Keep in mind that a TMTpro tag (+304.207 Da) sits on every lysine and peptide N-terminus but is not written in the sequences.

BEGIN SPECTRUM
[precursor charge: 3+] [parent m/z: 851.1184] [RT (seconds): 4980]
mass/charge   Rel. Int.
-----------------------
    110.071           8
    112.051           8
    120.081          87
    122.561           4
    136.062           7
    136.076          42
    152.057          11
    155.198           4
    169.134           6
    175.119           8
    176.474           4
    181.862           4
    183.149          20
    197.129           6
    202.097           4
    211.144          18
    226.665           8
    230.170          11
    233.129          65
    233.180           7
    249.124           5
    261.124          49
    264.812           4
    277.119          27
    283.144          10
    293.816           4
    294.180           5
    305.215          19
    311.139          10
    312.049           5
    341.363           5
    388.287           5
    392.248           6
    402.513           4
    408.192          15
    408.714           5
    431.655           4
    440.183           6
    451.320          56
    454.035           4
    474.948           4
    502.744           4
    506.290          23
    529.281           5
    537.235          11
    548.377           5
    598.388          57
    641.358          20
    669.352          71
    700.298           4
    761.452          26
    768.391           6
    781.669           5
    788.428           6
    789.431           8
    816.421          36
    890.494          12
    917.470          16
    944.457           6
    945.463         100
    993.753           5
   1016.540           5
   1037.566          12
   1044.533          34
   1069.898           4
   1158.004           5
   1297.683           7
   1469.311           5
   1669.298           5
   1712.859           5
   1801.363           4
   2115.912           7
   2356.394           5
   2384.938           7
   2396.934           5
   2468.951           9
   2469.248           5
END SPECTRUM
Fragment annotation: y1 +K at 451.32, y2 +F at 598.39, y3 +Y at 761.45, y4 +E at 890.49, y5 +F at 1037.57, y7 +PY at 1297.68, b1 +S at 392.25, b2 +N at 506.29, b3 +Y at 669.35, b4 +F at 816.42, b5 +E at 945.46, b6 +V at 1044.53, a3 at 641.36, a4 at 788.43, a5 at 917.47, a6 at 1016.54, VP-CO internal at 169.13, PL-CO internal at 183.15, VP internal at 197.13, PL internal at 211.14, PY-CO internal at 233.13, FE-CO internal at 249.12, PY internal at 261.12, FE internal at 277.12, YF-CO internal at 283.14, YF internal at 311.14, PYF internal at 408.19, YFE internal at 440.18, PYFE internal at 537.24, PYFEY internal at 700.30, Imm-F at 120.08, Imm-Y at 136.08, intact tag at 305.22
Candidate sequences:
- SNYFEVPLPYFEYFK | very strong
PTMs: only the fixed ones | Chemical formula: C114[13C]14H177N19[15N]4O31 | Theoretical neutral mass: 2550.3332 Da | Intensity explained: 78% | Bonds covered: 12 of 14 | Species: Homo sapiens | Order not fixed by the main ion series: P7-L8, P9-Y10

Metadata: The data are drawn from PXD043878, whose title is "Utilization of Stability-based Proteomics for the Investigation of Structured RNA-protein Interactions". The sample was prepared from Homo sapiens. Protein cleavage by trypsin. The mass spectrometer used was Orbitrap Exploris 480, with HCD as the fragmentation method.